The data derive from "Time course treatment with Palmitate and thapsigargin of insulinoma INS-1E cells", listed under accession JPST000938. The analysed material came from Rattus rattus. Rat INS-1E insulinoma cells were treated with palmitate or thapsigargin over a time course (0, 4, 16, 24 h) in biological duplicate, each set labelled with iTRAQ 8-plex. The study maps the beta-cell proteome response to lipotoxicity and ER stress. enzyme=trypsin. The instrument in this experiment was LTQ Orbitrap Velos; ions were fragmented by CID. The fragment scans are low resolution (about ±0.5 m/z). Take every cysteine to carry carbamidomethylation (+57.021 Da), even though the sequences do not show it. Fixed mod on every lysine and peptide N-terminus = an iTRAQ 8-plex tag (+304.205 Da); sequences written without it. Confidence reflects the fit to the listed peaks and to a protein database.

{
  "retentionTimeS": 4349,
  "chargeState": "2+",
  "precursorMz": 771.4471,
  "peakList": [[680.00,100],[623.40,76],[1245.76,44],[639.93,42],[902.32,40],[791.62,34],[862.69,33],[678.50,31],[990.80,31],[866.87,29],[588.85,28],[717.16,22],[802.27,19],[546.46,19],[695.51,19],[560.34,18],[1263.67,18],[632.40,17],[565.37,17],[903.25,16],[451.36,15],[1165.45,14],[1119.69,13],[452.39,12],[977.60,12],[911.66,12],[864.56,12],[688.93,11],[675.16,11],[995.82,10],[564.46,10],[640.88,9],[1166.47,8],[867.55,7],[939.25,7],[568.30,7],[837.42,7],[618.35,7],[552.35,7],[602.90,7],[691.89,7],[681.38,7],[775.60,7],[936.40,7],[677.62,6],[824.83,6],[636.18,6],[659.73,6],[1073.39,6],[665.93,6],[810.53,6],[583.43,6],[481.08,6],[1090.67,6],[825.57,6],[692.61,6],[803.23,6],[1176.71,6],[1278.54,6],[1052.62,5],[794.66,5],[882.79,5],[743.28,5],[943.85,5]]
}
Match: FIILAQEGSLF (0.99)
Elemental formula: C67[13C]7H116N15[15N]O19
Error: -0.7 ppm
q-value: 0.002
Observed mass: 1540.880 Da
Stretches of unproven order: L10-F11
Peak labels: 552.35 (y5) | 565.37 (b2) | 678.50 (b3) | 791.62 (b4) | 862.69 (b5) | 864.56 (y8) | 977.60 (y9) | 990.80 (b6) | 1090.67 (y10) | 1119.69 (b7) | 1176.71 (b8) | 1245.76 (b9-H2O) | 1263.67 (b9)